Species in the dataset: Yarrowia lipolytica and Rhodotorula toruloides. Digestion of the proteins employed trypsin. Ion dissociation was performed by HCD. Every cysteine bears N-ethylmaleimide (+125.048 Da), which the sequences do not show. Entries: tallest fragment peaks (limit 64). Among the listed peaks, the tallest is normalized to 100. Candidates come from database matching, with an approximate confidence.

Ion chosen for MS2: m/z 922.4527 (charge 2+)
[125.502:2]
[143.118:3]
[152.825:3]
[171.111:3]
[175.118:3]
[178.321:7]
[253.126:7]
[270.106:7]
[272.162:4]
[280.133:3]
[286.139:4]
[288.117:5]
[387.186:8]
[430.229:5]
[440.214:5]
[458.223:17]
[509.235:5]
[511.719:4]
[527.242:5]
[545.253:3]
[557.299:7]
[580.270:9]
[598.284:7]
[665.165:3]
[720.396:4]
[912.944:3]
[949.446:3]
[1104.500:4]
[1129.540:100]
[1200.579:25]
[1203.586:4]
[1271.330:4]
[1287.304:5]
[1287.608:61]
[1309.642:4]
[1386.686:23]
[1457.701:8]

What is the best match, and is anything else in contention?
  VADTAVSAPWTQTCIR, probability 0.99

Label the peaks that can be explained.
175.118 (y1), 1129.540 (y8), 1200.579 (y9), 1287.608 (y10), 1386.686 (y11), 1457.701 (y12), 171.111 (b2), 286.139 (b3), 387.186 (b4), 458.223 (b5), 440.214 (b5-H2O), 143.118 (a2), 430.229 (a5), 270.106 (ADT-H2O internal), 272.162 (TAV internal), 288.117 (ADT internal)

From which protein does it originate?
Lysophospholipase NTE1 (RHTO0S_08e05864g, A0A061B7F0, Rhodotorula toruloides), residues 1240 to 1255 (other genes whose proteins hold it: 3).